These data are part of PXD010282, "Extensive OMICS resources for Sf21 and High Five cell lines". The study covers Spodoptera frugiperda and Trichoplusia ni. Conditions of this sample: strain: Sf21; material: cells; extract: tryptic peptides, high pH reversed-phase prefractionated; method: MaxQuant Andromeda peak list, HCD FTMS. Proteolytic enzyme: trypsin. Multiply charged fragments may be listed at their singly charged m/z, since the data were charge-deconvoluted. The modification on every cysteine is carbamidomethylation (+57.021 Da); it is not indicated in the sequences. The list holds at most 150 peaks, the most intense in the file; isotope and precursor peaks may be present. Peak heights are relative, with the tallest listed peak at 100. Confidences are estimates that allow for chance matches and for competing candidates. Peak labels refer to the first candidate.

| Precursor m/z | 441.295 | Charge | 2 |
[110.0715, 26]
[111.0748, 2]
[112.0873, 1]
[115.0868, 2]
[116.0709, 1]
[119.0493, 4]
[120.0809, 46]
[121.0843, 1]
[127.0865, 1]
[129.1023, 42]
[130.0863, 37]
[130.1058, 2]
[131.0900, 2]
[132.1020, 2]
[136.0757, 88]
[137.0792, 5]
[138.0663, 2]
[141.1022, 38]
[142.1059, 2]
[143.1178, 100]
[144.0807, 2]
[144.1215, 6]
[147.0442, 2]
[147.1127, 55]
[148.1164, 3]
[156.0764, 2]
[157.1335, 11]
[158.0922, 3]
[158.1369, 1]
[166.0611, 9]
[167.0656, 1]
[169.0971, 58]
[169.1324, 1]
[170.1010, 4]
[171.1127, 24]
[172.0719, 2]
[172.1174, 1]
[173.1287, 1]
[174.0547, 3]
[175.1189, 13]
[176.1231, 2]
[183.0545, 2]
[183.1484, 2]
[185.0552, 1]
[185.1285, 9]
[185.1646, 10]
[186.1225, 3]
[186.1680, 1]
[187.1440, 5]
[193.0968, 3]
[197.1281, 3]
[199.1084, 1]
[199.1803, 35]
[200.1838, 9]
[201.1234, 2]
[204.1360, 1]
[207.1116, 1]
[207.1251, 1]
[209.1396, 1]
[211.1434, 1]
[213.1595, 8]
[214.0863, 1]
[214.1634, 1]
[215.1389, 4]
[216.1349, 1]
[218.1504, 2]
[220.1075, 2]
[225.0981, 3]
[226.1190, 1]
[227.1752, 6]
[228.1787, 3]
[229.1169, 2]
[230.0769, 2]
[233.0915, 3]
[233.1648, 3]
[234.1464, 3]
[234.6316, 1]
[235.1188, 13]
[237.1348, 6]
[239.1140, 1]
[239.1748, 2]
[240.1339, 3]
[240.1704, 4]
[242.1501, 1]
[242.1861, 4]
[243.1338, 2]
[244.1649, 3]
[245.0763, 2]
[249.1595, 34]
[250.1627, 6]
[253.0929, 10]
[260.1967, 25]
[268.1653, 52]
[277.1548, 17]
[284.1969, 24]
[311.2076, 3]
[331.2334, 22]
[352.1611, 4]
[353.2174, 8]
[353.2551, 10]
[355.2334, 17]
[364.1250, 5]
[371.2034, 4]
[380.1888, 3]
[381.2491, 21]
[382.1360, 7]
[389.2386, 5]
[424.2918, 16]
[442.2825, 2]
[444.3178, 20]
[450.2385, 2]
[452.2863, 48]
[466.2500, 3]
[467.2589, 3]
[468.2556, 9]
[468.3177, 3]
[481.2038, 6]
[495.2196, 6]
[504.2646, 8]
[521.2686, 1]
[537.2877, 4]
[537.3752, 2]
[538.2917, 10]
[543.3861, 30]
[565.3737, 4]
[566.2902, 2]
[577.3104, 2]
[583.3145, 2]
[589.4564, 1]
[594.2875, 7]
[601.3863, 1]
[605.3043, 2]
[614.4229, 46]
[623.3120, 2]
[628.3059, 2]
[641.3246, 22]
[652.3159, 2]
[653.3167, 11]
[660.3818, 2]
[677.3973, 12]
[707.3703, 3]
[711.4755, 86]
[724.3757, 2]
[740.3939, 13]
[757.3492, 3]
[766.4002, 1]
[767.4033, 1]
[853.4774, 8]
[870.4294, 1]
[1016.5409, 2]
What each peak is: 147.11 y1 +K | 260.20 y2 +I | 331.23 y3 +A | 444.32 y4 +I | 543.39 y5 +V | 614.42 y6 +A | 711.48 y7 +P | 171.11 b2 +AV | 268.17 b3 +P | 129.10 y1-H2O | 130.09 y1-NH3 | 242.19 y2-H2O | 143.12 a2 | 240.17 a3 | 284.20 AVI internal | 355.23 AVIA internal | 381.25 PAVI internal | 452.29 PAVIA internal | 565.37 PAVIAI internal | 130.11 y1-H2O isotope | 131.09 y1-NH3 isotope | 144.12 a2 isotope | 148.12 y1 isotope | 172.12 b2 isotope
First choice: AVPAVIAIK
Probability: 99%
Could also be: none close
Formula: C42H76N10O10 | Explained intensity: 46% | Backbone bonds with an ion: 7 of 8